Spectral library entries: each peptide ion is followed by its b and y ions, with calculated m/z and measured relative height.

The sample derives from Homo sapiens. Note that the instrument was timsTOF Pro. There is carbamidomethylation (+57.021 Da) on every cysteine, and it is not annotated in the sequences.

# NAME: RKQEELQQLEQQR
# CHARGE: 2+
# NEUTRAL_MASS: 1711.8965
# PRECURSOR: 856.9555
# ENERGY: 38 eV
|Ion m/z|norm. int. %|label|
|---|---|---|
|303.178|100|y2|
|784.431|100|b6|
|673.363|99|y5|
|431.236|81|y3|
|1410.734|76|b11|
|1171.607|61|y9|
|671.347|56|b5|
|801.421|51|y6|
|560.279|50|y4|
|1042.564|32|y8|
|542.305|31|b4|
|912.490|31|b7|
|1153.632|31|b9|
|929.480|14|y7|
|1300.649|14|y10|

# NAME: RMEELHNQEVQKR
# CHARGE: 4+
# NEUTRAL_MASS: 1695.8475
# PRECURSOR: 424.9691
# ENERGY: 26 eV
|Ion m/z|norm. int. %|label|
|---|---|---|
|659.318|100|b5|
|546.234|100|b4|
|431.272|83|y3|
|519.743|73|b8^2|
|455.714|67|b7^2|
|303.214|51|y2|
|398.692|49|b6^2|
|417.191|42|b3|
|288.149|37|b2|
|659.383|30|y5|
|530.341|26|y4|
|519.776|26|y8^2|
|796.377|25|b6|
|787.442|20|y6|
|901.485|13|y7|
|910.420|11|b7|
|330.163|11|b5^2|
|584.264|11|b9^2|
|451.246|10|y7^2|
|576.318|6|y9^2|
|640.839|5|y10^2|
|1167.521|5|b9|

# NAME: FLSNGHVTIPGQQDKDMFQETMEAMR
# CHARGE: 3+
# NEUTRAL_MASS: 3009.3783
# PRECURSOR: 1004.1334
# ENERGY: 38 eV
|Ion m/z|norm. int. %|label|
|---|---|---|
|747.870|100|b14^2|
|1187.560|84|b21^2|
|1317.602|84|b23^2|
|755.383|82|b7|
|562.298|80|b11^2|
|571.752|80|y9^2|
|462.235|79|b4|
|856.431|75|b8|
|969.515|74|b9|
|1021.442|70|y17^2|
|934.952|62|b17^2|
|1375.620|54|y24^2|
|377.197|53|y3|
|1128.508|53|y19^2|
|1077.984|51|y18^2|
|1178.042|50|y20^2|
|758.833|45|y12^2|
|1246.572|43|y21^2|
|656.315|33|b6|
|995.428|32|y8|
|1516.659|30|y12|
|738.327|29|y6|
|880.376|28|y14^2|
|1273.537|28|y10|
|1142.497|14|y9|
|1275.083|14|y22^2|
|867.370|13|y7|
|869.431|13|b16^2|
|1631.686|13|y13|

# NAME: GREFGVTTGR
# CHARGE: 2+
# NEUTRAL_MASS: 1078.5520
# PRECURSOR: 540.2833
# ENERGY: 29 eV
|Ion m/z|norm. int. %|label|
|---|---|---|
|866.437|100|y8|
|590.326|89|y6|
|547.262|88|b5|
|214.130|77|b2|
|434.236|60|y4|
|737.394|60|y7|
|343.172|59|b3|
|232.140|55|y2|
|333.188|46|y3|
|747.378|46|b7|
|646.331|43|b6|
|490.241|40|b4|
|848.426|33|b8|
|905.448|24|b9|
|533.304|13|y5|

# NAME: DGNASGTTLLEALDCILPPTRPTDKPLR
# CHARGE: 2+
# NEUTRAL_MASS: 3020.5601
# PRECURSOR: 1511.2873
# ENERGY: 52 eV
|Ion m/z|norm. int. %|label|
|---|---|---|
|385.256|100|y3|
|826.478|96|y7|
|628.378|69|y5|
|513.351|51|y4|
|1277.732|27|y11|
|1503.901|24|y13|

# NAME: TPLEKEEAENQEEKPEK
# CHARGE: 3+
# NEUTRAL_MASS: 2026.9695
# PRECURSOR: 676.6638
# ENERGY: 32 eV
|Ion m/z|norm. int. %|label|
|---|---|---|
|441.234|100|b4|
|199.108|93|b2|
|501.303|71|y4|
|887.447|71|y7|
|501.249|68|y8^2|
|571.272|61|b10^2|
|794.378|61|y13^2|
|514.251|54|b9^2|
|373.208|51|y3|
|699.823|51|b12^2|
|759.388|50|y6|
|1001.490|49|y8|
|827.415|48|b7|
|730.331|42|y12^2|
|630.346|39|y5|
|565.770|30|y9^2|
|828.392|28|b14^2|
|569.329|27|b5|
|312.192|25|b3|
|915.442|24|y15^2|
|698.372|15|b6|
|1141.537|15|b10|

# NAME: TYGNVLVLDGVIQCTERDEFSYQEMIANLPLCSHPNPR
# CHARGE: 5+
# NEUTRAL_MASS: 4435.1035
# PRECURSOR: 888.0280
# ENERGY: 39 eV
|Ion m/z|norm. int. %|label|
|---|---|---|
|539.267|100|y9^2|
|648.335|73|b6|
|1017.502|61|b18^2|
|688.349|59|y12^2|
|620.326|54|y5|
|483.267|47|y4|
|1077.526|47|y9|
|535.251|43|b5|
|595.809|39|y10^2|
|652.830|35|y11^2|
|860.488|28|b8|
|938.961|28|y16^2|
|1190.610|28|y10|
|1032.536|27|b10|
|975.515|26|b9|
|874.932|24|y15^2|
|744.891|21|y13^2|
|1064.009|18|y18^2|
|272.172|10|y2|
|980.473|9|y8|
|1131.604|8|b11|

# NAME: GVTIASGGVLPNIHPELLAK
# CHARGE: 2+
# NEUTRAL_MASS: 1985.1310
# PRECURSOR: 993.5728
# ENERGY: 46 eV
|Ion m/z|norm. int. %|label|
|---|---|---|
|670.413|100|y6|
|1131.652|68|y10|
|442.266|47|b5|
|742.409|44|b9|
|331.234|40|y3|
|529.298|38|b6|
|807.472|37|y7|
|855.493|36|b10|
|643.341|33|b8|
|371.229|31|b4|
|258.145|31|b3|
|1244.736|30|y11|
|586.320|29|b7|
|444.318|17|y4|
|573.361|13|y5|
|1066.589|13|b12|
|1316.732|11|b14|
|1457.848|10|y14|
|1544.880|10|y15|
|1034.599|10|y9|
|1343.805|8|y12|
|1400.826|8|y13|
|1655.911|7|b17|
|920.556|7|y8|
|1179.673|7|b13|
|218.150|5|y2|
|1542.828|4|b16|
|952.546|2|b11|
|1615.917|2|y16|

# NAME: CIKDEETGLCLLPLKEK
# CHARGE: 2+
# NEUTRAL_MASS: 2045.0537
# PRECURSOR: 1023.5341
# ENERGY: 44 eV
|Ion m/z|norm. int. %|label|
|---|---|---|
|614.387|100|y5|
|646.286|65|b5|
|1000.586|65|y8|
|1432.681|63|b12|
|727.471|56|y6|
|1400.782|47|y12|
|404.250|44|y3|
|1170.692|31|y10|
|517.244|18|b4|
|933.398|14|b8|